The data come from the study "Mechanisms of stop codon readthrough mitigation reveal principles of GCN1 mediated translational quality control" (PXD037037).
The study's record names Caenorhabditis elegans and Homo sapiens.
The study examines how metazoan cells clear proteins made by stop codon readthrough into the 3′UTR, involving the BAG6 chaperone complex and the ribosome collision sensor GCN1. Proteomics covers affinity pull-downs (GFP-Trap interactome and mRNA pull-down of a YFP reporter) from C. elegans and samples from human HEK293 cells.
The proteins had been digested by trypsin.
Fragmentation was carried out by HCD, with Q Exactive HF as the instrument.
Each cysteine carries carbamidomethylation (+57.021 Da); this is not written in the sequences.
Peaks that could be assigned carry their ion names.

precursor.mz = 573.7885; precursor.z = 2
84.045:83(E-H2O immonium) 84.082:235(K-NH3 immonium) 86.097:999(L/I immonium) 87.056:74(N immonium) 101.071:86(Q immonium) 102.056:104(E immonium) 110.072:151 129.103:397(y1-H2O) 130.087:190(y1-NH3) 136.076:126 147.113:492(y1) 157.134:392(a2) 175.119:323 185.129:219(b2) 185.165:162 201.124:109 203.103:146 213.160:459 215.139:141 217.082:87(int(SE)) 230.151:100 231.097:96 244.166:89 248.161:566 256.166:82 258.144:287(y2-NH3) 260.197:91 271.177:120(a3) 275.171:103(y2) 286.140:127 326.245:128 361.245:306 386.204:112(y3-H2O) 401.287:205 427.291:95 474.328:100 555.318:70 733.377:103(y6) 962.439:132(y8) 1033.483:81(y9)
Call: LANDSEIEQK
Estimated probability: 99%
Modifications: none | Calculated mass: 1145.5564 Da | Precursor mass error: +5.2 ppm | Organism: Caenorhabditis elegans | Measured neutral mass: 1145.562 Da | Stretches of unproven order: N3-D4, S5-E8